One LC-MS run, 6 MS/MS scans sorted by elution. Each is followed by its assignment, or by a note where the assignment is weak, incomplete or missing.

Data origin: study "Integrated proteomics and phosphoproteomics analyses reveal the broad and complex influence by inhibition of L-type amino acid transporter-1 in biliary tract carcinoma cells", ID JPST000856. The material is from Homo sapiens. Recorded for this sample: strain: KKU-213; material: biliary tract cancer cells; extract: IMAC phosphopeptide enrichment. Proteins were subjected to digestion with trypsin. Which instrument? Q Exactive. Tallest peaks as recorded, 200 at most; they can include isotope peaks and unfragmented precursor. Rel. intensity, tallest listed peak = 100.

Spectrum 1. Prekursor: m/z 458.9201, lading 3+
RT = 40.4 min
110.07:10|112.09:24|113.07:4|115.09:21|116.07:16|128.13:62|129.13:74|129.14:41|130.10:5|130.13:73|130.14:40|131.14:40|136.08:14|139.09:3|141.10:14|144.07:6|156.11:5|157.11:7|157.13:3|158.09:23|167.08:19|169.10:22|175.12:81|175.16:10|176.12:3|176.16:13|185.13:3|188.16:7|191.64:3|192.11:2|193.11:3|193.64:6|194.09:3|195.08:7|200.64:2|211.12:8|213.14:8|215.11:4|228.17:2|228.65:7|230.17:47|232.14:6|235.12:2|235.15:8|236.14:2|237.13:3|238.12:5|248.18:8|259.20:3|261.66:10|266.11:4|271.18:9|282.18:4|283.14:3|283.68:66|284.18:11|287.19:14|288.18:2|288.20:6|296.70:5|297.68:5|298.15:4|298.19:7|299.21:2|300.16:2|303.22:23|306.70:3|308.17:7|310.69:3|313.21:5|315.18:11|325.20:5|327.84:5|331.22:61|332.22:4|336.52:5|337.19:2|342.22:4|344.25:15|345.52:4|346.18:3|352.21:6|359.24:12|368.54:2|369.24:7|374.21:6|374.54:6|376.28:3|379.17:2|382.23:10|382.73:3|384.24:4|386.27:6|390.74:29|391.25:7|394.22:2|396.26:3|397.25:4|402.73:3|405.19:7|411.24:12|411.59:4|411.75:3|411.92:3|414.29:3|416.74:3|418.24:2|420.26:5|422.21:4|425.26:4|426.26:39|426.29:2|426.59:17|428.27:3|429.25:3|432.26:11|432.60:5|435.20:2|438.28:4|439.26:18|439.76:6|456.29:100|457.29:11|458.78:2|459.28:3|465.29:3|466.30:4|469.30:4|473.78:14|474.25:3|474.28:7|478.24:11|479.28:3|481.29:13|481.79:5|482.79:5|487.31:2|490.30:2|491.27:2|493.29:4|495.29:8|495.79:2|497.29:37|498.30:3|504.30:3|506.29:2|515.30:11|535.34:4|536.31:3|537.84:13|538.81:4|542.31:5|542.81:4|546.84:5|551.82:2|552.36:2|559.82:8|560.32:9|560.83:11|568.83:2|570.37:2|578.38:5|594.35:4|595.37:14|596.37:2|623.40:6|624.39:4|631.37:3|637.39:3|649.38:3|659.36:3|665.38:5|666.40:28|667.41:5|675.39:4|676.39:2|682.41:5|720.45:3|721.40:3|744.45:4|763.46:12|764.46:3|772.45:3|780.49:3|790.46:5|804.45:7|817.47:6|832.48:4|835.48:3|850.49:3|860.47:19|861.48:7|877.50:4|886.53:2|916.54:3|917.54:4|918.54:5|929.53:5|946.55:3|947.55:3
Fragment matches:
Imm-R-NH3 112.09
reporter ion 128.13
reporter ion 129.13
reporter ion 129.14
reporter ion 130.13
reporter ion 130.14
reporter ion 131.14
internal-PA-CO 141.10
y1-H2O 157.11
internal-AL-CO 157.13
y1-NH3 158.09
internal-PA 169.10
y1 175.12
y1 isotope 176.12
internal-AL 185.13
y4++ 228.65
intact tag 230.17
y2-NH3 271.18
internal-PAL 282.18
y2 288.20
y5-NH3++ 298.19
a1 303.22
y5++ 306.70
internal-PAR 325.20
b1 331.22
b1 isotope 332.22
y6++ 342.22
y3 359.24
y7-NH3++ 382.23
y7-NH3++ isotope 382.73
y7++ 390.74
y7++ isotope 391.25
b6-H3PO4++ 411.24
b6-H3PO4++ isotope 411.75
y8-H3PO4++ 425.26
p-H3PO4+++ 426.26
p-H3PO4+++ isotope 426.59
b2 428.27
y4-H2O 438.28
y4-NH3 439.26
y4 456.29
y4 isotope 457.29
y9-H3PO4++ 473.78
y8++ 474.25
y9-H3PO4++ isotope 474.28
internal-PARPA 493.29
b8-H3PO4++ 495.29
b8-H3PO4++ isotope 495.79
b3-H3PO4 497.29
b3-H3PO4 isotope 498.30
b4-H3PO4 594.35
y5-NH3 595.37
y5-NH3 isotope 596.37
b5-H3PO4 665.38
y6-NH3 666.40
y6-NH3 isotope 667.41
y7-NH3 763.46
y7-NH3 isotope 764.46
y7 780.49
b7-H3PO4 918.54
y9-H3PO4 946.55
y9-H3PO4 isotope 947.55
What it could be:
  [+229.1629]-TPS[+79.9663]PARPALR	99%
Modified residues: a TMT 6/10/11-plex tag on the N-terminus and phosphorylation on S3 | Elemental formula: C54[13C]4H101N17[15N]O18P | Monoisotopic mass: 1373.7383 Da | Bond coverage: 9 of 9 | Taxon: Homo sapiens | Observed mass: 1373.738 Da | Order taken from the database: none

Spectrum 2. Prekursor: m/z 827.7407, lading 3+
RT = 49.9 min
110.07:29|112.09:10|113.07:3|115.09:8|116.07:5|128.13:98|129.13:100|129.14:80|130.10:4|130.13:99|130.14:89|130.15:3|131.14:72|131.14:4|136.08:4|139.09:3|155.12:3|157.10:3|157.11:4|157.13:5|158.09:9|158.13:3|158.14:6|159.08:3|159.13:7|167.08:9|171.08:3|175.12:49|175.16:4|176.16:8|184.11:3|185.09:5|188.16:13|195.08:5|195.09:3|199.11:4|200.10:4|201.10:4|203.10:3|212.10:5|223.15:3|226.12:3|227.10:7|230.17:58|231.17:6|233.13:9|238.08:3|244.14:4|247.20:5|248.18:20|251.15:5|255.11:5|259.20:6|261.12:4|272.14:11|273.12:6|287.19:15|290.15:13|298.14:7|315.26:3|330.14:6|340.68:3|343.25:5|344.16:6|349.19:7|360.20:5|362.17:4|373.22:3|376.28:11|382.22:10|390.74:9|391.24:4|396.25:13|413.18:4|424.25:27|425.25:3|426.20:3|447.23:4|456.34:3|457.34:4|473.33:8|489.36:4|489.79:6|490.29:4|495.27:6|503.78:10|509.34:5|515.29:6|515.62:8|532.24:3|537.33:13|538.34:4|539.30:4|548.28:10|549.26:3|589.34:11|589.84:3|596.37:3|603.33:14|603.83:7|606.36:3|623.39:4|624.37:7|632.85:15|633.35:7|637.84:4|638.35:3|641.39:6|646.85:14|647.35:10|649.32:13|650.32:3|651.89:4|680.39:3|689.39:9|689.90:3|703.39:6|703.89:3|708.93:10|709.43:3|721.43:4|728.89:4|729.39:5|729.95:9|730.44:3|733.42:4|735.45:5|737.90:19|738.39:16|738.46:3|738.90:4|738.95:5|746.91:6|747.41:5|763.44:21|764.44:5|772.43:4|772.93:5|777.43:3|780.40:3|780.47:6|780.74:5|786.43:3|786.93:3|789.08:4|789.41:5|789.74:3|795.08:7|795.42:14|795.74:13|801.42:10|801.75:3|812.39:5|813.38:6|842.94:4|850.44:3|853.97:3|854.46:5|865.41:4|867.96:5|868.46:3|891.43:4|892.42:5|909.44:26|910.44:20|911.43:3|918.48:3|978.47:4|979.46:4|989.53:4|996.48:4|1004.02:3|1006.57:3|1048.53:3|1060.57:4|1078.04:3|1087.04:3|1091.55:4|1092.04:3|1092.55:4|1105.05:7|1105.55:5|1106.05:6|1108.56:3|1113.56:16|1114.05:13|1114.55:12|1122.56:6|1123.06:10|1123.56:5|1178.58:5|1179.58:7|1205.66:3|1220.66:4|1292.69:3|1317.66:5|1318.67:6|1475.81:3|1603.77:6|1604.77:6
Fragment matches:
Imm-H 110.07
Imm-R-NH3 112.09
reporter ion 128.13
reporter ion 129.13
reporter ion 129.14
reporter ion 130.13
reporter ion 130.14
reporter ion 130.15
reporter ion 131.14
reporter ion 131.14
Imm-Y 136.08
y1-H2O 157.11
y1-NH3 158.09
internal-SA 159.08
y1 175.12
internal-TT-H2O 185.09
internal-PE-CO 199.11
internal-AQ 200.10
internal-TT 203.10
internal-HL-CO 223.15
internal-PE 227.10
intact tag 230.17
intact tag isotope 231.17
internal-PY-CO 233.13
internal-SR 244.14
internal-HL 251.15
internal-SAN-H2O 255.11
a1 259.20
internal-PY 261.12
y2-NH3 272.14
internal-SAN 273.12
b1 287.19
internal-PEA 298.14
internal-PYT-H2O 344.16
y3 360.20
internal-PYT 362.17
b5-NH3++ 382.22
b5++ 390.74
b5++ isotope 391.24
a2 396.25
b2 424.25
b2 isotope 425.25
internal-PEAQ 426.20
y4 447.23
b7-NH3++ 495.27
b7++ 503.78
a3 509.34
b3 537.33
b3 isotope 538.34
b8++ 539.30
y5 548.28
a4 596.37
b9++ 603.33
b9++ isotope 603.83
b4-H2O 606.36
b4 624.37
b10-H2O++ 637.84
b10-H2O++ isotope 638.35
b10++ 646.85
b10++ isotope 647.35
y6 649.32
b11++ 703.39
b11++ isotope 703.89
b12-H3PO4++ 737.90
b5-NH3 763.44
b5-NH3 isotope 764.44
b5 780.47
b13-H3PO4++ 786.43
b13-H3PO4++ isotope 786.93
p-H3PO4+++ 795.08
p-H3PO4+++ isotope 795.42
p-H3PO4+++ 2nd isotope 795.74
y7 812.39
b14-H3PO4++ 867.96
b14-H3PO4++ isotope 868.46
y8-H2O 891.43
y8 909.44
y8 isotope 910.44
b15-H3PO4++ 918.48
y9-H3PO4 978.47
b7-NH3 989.53
b7 1006.57
b8-NH3 1060.57
y10-H3PO4 1091.55
y10-H3PO4 isotope 1092.55
y11-H3PO4 1178.58
y11-H3PO4 isotope 1179.58
b9 1205.66
b10 1292.69
y15-H3PO4 1603.77
y15-H3PO4 isotope 1604.77
What it could be:
  [+229.1629]-GHLSRPEAQSLS[+79.9663]PYTTSANR	99%
Modified residues: a TMT 6/10/11-plex tag on the N-terminus and phosphorylation on S12 | Elemental formula: C99[13C]4H167N31[15N]O37P | Monoisotopic mass: 2480.2012 Da | Bond coverage: 17 of 19 | Taxon: Homo sapiens | Observed mass: 2480.200 Da | Order taken from the database: P6-E7, A18-N19

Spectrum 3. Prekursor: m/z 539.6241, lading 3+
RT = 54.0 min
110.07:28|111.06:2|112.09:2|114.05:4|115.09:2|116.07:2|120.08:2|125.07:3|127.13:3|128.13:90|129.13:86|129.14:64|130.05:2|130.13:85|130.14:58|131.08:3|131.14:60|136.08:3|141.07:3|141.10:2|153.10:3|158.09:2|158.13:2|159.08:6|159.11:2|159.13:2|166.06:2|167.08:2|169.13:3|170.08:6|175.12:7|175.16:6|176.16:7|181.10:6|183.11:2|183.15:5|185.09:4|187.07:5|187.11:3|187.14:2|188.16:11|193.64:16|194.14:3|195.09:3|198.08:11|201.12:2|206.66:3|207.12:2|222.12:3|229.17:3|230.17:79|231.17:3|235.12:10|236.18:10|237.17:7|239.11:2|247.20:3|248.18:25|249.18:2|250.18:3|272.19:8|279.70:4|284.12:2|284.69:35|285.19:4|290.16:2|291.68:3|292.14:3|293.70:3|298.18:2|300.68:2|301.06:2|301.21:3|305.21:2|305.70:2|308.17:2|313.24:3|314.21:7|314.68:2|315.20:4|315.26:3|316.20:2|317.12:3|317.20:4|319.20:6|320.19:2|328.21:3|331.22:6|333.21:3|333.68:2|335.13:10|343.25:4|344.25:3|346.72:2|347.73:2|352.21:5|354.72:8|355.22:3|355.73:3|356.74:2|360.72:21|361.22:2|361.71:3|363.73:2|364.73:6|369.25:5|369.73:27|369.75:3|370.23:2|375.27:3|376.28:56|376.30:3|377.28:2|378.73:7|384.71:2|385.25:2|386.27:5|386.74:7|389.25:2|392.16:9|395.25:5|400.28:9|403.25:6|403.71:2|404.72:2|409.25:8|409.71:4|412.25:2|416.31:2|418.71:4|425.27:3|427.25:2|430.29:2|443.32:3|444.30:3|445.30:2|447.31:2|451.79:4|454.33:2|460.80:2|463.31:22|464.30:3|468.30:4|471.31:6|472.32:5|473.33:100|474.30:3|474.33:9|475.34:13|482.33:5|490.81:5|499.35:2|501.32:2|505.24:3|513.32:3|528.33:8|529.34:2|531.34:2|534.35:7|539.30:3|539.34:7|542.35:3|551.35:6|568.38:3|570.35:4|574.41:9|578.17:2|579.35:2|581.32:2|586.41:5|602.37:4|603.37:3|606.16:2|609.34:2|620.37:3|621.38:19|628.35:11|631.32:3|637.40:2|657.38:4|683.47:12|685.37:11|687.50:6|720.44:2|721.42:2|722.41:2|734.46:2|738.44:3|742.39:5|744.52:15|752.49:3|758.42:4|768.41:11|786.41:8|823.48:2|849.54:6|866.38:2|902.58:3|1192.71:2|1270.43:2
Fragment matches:
Imm-R-NH3 112.09
reporter ion 127.13
reporter ion 128.13
reporter ion 129.13
reporter ion 129.14
reporter ion 130.13
reporter ion 130.14
reporter ion 131.14
b1++ 193.64
b1++ isotope 194.14
intact tag 230.17
intact tag isotope 231.17
y2++ 237.17
b2++ 250.18
b3-H3PO4++ 284.69
b3-H3PO4++ isotope 285.19
b4-H3PO4++ 328.21
b3++ 333.68
y1 376.28
y1 isotope 377.28
b1 386.27
internal-T[+79.9663]PL 392.16
b5-H3PO4++ 418.71
y2 473.33
y2 isotope 474.33
b2-NH3 482.33
b2 499.35
b3-H3PO4 568.38
y3 586.41
y4 683.47
What it could be:
  [+229.1629]-RLS[+79.9663]ST[+79.9663]PLPK[+229.1629]	60%
  [+229.1629]-RLS[+79.9663]S[+79.9663]TPLPK[+229.1629]	25%
  [+229.1629]-RLSS[+79.9663]T[+79.9663]PLPK[+229.1629]	15%
The site of the modification is ambiguous.
Taxon: Homo sapiens | Observed mass: 1615.850 Da

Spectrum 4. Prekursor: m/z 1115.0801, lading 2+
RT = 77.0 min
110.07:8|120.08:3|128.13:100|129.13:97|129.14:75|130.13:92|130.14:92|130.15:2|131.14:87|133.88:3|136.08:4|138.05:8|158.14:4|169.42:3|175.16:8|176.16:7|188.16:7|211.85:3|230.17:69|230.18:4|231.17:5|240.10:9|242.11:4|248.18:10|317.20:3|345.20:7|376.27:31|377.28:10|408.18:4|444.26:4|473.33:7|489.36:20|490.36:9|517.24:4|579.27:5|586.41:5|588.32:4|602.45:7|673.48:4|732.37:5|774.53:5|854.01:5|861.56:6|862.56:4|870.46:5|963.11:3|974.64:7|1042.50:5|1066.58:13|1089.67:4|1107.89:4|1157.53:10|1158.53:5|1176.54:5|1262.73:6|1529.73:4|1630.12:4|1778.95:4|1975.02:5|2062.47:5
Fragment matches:
reporter ion 128.13
reporter ion 129.13
reporter ion 129.14
reporter ion 130.13
reporter ion 130.14
reporter ion 130.15
reporter ion 131.14
intact tag 230.17
intact tag isotope 231.17
b3-H3PO4 240.10
y1 376.27
y1 isotope 377.28
y2 489.36
y2 isotope 490.36
b10-H3PO4++ 579.27
y3 602.45
y4 673.48
y5 774.53
y6 861.56
y6 isotope 862.56
b7-H3PO4 870.46
y7 974.64
b9-H3PO4 1042.50
y8 1089.67
b10-H3PO4 1157.53
b10-H3PO4 isotope 1158.53
b14-H3PO4 1529.73
What it could be:
  [+42.0106]-AS[+79.9663]GADSK[+229.1629]GDDLSTAILK[+229.1629]	55%
  [+42.0106]-ASGADS[+79.9663]K[+229.1629]GDDLSTAILK[+229.1629]	45%
The site of the modification is ambiguous.
Taxon: Homo sapiens | Observed mass: 2228.146 Da

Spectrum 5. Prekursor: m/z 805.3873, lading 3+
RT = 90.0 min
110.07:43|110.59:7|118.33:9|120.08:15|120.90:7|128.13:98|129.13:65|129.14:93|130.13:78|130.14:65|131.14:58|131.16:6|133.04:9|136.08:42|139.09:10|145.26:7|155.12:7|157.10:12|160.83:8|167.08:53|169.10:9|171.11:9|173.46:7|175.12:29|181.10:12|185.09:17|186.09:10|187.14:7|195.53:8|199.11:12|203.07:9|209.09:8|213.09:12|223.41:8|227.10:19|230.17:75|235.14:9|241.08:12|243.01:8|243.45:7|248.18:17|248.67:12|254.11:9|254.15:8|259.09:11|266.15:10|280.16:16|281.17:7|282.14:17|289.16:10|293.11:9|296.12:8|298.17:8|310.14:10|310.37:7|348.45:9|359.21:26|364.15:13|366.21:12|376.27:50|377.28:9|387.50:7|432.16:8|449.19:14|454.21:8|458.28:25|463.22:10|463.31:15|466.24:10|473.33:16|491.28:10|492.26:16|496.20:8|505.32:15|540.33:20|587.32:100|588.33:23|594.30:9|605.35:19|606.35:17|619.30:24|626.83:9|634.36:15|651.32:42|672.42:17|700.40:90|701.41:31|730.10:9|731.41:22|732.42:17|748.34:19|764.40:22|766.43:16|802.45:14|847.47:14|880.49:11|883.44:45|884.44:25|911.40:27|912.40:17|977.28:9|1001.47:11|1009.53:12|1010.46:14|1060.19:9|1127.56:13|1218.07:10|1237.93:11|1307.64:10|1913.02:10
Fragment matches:
reporter ion 128.13
reporter ion 129.13
reporter ion 129.14
reporter ion 130.13
reporter ion 130.14
reporter ion 131.14
Imm-C(cam) 133.04
Imm-Y 136.08
y1 175.12
intact tag 230.17
internal-PSL-H2O 280.16
internal-PSL-H2O isotope 281.17
y2 289.16
internal-PSL 298.17
b1 359.21
internal-YEA 364.15
y3-NH3 432.16
y3 449.19
b2 458.28
internal-VYEA 463.22
b3 587.32
b3 isotope 588.33
y5 619.30
b4 700.40
b4 isotope 701.41
y6 748.34
b6-H3PO4 880.49
y7 911.40
y7 isotope 912.40
y11 1307.64
What it could be:
  [+229.1629]-EVELPT[+79.9663]EPSLVYEAVC[+57.0215]NR	90%
  [+229.1629]-EVELPTEPS[+79.9663]LVYEAVC[+57.0215]NR	5%
The site of the modification is ambiguous.
Modified residues: a TMT 6/10/11-plex tag on the N-terminus, phosphorylation on T6 and carbamidomethylation on C16 | Elemental formula: C99[13C]4H166N24[15N]O37PS | Monoisotopic mass: 2413.1439 Da | Bond coverage: 11 of 17 | Taxon: Homo sapiens | Observed mass: 2413.140 Da | Order taken from the database: P5-E7, P8-V11, A14-V15

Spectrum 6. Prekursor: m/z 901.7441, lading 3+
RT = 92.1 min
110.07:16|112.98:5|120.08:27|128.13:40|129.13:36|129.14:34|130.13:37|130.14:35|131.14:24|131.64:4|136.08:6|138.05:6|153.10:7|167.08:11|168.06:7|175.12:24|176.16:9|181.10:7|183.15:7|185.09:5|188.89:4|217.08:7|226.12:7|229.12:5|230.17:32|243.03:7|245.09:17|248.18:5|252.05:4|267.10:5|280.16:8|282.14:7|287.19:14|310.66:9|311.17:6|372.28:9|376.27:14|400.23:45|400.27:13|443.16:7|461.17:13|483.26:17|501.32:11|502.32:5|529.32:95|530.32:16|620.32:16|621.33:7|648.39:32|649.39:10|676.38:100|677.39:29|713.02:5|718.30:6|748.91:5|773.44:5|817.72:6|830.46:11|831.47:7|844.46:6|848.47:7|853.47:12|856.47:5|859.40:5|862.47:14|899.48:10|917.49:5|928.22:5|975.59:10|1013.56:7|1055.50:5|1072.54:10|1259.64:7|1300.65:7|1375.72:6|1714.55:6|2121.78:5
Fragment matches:
Imm-H 110.07
Imm-F 120.08
reporter ion 128.13
reporter ion 129.13
reporter ion 129.14
reporter ion 130.13
reporter ion 130.14
reporter ion 131.14
internal-SP-H2O 167.08
y1 175.12
internal-SP 185.09
internal-PQ 226.12
internal-DL 229.12
intact tag 230.17
internal-PM[+15.9949] 245.09
b1 287.19
y5-H3PO4++ 310.66
y5-H3PO4++ isotope 311.17
a2 372.28
y3 400.23
b2 400.27
y4-H3PO4 483.26
a3 501.32
a3 isotope 502.32
b3 529.32
b3 isotope 530.32
y5-H3PO4 620.32
y5-H3PO4 isotope 621.33
a4 648.39
a4 isotope 649.39
b4 676.38
b4 isotope 677.39
y5 718.30
y7-H3PO4 830.46
y7-H3PO4 isotope 831.47
b6-CH4SO 856.47
y8-H3PO4 917.49
What it could be:
  [+229.1629]-GLEFPM[+15.9949]T[+79.9663]DLDMLSPIHT[+79.9663]PQR	80%
  [+229.1629]-GLEFPM[+15.9949]TDLDMLS[+79.9663]PIHT[+79.9663]PQR	15%
The site of the modification is ambiguous.
Taxon: Homo sapiens | Observed mass: 2702.210 Da